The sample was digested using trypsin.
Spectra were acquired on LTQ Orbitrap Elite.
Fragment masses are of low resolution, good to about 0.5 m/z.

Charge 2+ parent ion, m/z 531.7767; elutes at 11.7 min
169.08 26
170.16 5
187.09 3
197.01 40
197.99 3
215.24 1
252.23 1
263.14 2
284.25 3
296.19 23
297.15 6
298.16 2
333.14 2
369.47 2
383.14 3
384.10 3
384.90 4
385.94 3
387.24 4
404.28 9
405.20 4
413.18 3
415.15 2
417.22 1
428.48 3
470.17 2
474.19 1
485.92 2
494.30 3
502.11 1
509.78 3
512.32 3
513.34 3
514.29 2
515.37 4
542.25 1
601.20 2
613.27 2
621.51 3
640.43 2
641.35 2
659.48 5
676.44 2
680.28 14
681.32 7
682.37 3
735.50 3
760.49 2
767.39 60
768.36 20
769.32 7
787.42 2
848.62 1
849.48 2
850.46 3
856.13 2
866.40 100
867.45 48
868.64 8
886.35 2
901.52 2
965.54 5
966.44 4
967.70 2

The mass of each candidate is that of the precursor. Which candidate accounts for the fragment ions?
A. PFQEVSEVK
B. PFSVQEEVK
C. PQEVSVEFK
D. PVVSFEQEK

D fits best.

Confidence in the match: 99%
Labelled peaks:
y3	404.28
y5	680.28
y6	767.39
y7	866.40
y8	965.54
b2	197.01
b3	296.19
b4	383.14
b6	659.48
b7	787.42
y3-NH3	387.24
b5-H2O	512.32
a2	169.08
y5 13C	681.32
y6 13C	768.36
y7 13C	867.45
y8 13C	966.44